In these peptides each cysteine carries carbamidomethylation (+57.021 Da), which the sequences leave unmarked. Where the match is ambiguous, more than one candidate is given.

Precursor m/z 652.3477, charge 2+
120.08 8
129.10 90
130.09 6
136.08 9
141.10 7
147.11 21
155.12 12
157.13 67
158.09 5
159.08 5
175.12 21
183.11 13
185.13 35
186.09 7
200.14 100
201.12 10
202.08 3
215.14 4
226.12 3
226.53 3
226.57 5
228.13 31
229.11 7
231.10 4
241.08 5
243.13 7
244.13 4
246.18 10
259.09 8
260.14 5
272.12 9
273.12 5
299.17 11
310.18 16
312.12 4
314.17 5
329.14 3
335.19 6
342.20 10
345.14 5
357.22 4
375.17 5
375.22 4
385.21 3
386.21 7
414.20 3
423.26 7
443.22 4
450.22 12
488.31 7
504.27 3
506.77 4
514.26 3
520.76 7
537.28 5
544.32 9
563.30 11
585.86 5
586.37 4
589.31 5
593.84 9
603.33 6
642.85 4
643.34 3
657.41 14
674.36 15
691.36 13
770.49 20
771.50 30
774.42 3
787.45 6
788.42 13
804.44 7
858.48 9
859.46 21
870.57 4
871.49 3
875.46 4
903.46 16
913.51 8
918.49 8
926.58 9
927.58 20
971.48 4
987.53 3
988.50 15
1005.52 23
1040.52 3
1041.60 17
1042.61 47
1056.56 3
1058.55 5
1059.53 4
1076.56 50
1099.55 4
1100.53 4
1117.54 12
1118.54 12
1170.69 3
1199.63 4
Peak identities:
- 147.11: y1+ +K
- 335.19: y3+ +ST
- 450.22: y4+ +N[Deamidated]
- 563.30: y5+ +I
- 691.36: y6+ +Q
- 804.44: y7+ +I
- 918.49: y8+ +N
- 1005.52: y9+ +S
- 1076.56: y10+ +A
- 228.13: b2+ +NI
- 299.17: b3+ +A
- 386.21: b4+ +S
- 129.10: y1-H2O+
- 130.09: y1-NH3+
- 988.50: y9-NH3+
- 1058.55: y10-H2O+
- 1059.53: y10-NH3+
- 200.14: a2+
- 643.34: prec-H2O++
- 273.12: internal ASN
Shortlist:
  NIASNIQIN[Deamidated]STK 0.99
Modifications: deamidation on N9
Molecular formula: C54H94N16O21
Precursor error: +2.2 ppm
Bonds covered: 9 of 11
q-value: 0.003
From protein: CRISPR system Cms protein Csm2 (Ferpe_1553, H9UDM7)
Residues: 43-54
Measured neutral mass: 1302.681 Da
Residues the ladder does not order: N1-I2, S10-T11

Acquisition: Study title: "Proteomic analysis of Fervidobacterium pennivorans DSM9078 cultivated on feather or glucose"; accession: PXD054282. Sample species: Fervidobacterium pennivorans DSM 9078. Experimental condition: strain: DSM 9078; genome: CP003260. The protease here was trypsin. These spectra were measured on Orbitrap Exploris 480.